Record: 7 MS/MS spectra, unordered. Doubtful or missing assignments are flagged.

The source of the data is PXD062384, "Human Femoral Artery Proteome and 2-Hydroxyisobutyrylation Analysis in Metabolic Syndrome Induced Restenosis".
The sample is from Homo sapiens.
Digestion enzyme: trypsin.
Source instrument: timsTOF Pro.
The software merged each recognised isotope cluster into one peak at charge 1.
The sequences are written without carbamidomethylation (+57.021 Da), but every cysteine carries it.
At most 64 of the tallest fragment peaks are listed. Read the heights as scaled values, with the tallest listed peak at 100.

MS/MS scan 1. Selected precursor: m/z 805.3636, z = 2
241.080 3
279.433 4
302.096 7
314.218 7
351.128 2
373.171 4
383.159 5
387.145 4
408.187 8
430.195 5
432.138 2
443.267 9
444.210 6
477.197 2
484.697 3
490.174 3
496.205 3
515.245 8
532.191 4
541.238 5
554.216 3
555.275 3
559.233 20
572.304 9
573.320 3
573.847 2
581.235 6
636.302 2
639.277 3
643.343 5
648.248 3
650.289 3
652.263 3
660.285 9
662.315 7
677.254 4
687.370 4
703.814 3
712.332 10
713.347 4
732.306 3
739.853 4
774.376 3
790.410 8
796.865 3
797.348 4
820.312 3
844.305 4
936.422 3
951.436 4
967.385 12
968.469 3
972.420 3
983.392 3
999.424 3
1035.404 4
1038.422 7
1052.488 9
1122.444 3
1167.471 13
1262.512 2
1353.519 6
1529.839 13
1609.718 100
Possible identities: none found
Neutral mass: 1608.713 Da

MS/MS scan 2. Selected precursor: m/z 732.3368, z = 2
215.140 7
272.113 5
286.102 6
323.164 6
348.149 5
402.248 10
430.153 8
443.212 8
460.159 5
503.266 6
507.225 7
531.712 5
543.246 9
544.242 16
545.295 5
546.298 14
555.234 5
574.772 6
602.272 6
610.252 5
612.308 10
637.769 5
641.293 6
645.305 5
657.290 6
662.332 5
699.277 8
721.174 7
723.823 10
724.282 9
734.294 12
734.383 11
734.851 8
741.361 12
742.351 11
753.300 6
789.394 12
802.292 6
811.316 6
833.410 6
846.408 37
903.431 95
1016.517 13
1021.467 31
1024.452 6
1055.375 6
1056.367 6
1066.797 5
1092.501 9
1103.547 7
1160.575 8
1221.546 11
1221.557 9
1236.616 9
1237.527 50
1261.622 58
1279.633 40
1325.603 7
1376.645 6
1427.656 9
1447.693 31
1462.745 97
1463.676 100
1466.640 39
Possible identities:
- SSEGSLGGQN(+0.98)SGIGGR, probability 0.75
- SSEGSLGGQ(+0.98)NSGIGGR, probability 0.20
The fragments leave the site open.
Neutral mass: 1462.659 Da
Matched peaks for the leading candidate:
286.102: b3-H2O
402.248: y4
430.153: b5-H2O
443.212: y10-H2O++
543.246: b6-H2O
546.298: y6
645.305: y14++
657.290: b8-H2O
723.823: parent-NH3++
789.394: y8
846.408: y9
903.431: y10
1016.517: y11
1103.547: y12
1160.575: y13
1376.645: y15
1463.676: parent

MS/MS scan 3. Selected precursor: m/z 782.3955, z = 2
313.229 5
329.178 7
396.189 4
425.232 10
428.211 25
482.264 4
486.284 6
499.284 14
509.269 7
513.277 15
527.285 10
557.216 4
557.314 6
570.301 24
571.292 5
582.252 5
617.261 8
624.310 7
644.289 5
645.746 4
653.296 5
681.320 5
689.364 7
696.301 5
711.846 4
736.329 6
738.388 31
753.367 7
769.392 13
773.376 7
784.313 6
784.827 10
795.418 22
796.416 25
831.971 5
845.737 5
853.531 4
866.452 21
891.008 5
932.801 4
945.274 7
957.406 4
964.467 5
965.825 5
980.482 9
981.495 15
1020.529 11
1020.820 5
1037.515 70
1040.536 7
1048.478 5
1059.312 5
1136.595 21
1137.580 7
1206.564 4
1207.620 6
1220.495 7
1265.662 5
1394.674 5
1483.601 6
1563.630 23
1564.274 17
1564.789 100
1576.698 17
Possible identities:
- GEIGAVGNAGPAGPAGP(+15.99)R, probability 0.35
- GEIGAVGNAGPAGP(+15.99)AGPR, probability 0.35
- something unlisted, probability 0.30
The fragments leave the site open.
Neutral mass: 1562.776 Da
Matched peaks for the leading candidate:
428.211: b5
509.269: b6-H2O
513.277: y5
527.285: b6
570.301: y6
624.310: y7-NH3
681.320: b8-NH3
689.364: y16++
738.388: y8
769.392: b9
795.418: y9
866.452: y10
980.482: y11
1037.515: y12
1136.595: y13
1207.620: y14

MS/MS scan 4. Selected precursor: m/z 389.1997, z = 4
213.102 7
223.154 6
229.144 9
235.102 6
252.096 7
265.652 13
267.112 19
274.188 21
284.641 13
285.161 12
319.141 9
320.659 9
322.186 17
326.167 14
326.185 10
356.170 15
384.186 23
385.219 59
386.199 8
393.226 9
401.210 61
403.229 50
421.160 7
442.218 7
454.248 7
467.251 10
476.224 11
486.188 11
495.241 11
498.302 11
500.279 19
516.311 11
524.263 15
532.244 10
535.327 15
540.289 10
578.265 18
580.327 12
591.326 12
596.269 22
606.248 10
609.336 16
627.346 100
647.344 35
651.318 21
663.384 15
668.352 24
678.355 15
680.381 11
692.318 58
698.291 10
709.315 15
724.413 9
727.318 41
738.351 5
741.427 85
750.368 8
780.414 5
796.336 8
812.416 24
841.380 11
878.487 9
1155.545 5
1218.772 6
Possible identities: no reliable match
Neutral mass: 1552.770 Da

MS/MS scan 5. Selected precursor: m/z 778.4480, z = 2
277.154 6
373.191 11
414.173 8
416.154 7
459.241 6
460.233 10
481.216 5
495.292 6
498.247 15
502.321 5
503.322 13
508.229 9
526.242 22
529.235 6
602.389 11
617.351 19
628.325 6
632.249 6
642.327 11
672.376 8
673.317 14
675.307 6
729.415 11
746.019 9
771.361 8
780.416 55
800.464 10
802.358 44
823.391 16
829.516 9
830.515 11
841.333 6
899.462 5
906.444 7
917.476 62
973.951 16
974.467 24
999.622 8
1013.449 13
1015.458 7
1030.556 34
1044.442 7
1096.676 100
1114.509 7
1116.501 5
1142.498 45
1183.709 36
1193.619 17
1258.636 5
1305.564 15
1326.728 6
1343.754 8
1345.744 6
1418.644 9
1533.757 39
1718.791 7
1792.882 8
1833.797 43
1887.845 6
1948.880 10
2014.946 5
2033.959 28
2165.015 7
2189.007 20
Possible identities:
- VLCSPGIQVVSVGIK, probability 0.99
Modified residues: only the fixed ones
Mass error: +0.7 ppm
Neutral mass: 1554.881 Da
Specificity: one end was not made by the enzyme
Residues whose order the peaks leave open: V1-L2, G6-I7, Q8-V9, S11-K15
Matched peaks:
373.191: b3
495.292: int. PGIQV
503.322: y5
602.389: y6
672.376: y13++
829.516: y8
999.622: y10
1096.676: y11
1183.709: y12

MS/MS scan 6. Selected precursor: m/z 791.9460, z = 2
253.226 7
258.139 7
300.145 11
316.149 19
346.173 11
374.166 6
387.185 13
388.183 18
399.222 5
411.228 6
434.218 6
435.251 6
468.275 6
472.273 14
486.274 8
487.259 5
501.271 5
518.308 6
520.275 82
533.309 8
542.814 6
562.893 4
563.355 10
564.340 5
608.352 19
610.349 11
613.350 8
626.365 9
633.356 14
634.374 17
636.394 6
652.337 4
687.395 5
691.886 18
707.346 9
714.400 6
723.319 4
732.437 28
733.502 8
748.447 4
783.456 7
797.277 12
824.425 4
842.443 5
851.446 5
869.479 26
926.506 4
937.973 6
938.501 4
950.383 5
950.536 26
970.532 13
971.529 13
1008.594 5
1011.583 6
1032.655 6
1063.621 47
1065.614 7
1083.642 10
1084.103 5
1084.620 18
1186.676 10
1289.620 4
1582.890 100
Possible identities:
- SLDALITHVLPFEK, probability 0.99
Modified residues: none
Mass error: +0.5 ppm
Neutral mass: 1581.877 Da
Specificity: one end was not made by the enzyme
Residues whose order the peaks leave open: S1-L2, P11-K14
Matched peaks:
316.149: b3
387.185: b4
435.251: y7++
520.275: y4
533.309: y9-H2O++
613.350: b6
633.356: y5
634.374: y11++
691.886: y12++
714.400: b7
732.437: y6
851.446: b8
869.479: y7
950.536: b9
970.532: y8
971.529: y8 iso1
1063.621: b10
1065.614: y9-H2O

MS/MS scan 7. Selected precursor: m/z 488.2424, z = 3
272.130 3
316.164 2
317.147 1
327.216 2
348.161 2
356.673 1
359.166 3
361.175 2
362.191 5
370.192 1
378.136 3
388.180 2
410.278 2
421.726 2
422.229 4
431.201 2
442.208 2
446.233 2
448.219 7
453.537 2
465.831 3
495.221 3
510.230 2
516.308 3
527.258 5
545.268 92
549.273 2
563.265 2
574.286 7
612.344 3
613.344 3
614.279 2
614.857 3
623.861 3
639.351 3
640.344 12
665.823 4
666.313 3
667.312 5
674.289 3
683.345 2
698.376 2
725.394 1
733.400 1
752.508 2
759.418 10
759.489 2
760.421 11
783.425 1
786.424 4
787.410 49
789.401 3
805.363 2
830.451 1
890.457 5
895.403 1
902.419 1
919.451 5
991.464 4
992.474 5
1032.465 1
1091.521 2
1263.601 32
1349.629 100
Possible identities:
- LSN(+0.98)RPAFMPSEGR, probability 0.95
Modified residues: deamidation on N3
Mass error: +1.3 ppm
Neutral mass: 1461.705 Da
Residues whose order the peaks leave open: S2-N3, P5-A6, S10-R13
Matched peaks:
316.164: int. PAF
359.166: int. SN(+0.98)R
448.219: y4
527.258: y5-H2O
545.268: y5
574.286: y10++
612.344: a6
640.344: b6
666.313: y12-H2O++
759.418: a7
787.410: b7
805.363: y7-H2O
991.464: y9
992.474: y9 iso1
1349.629: y12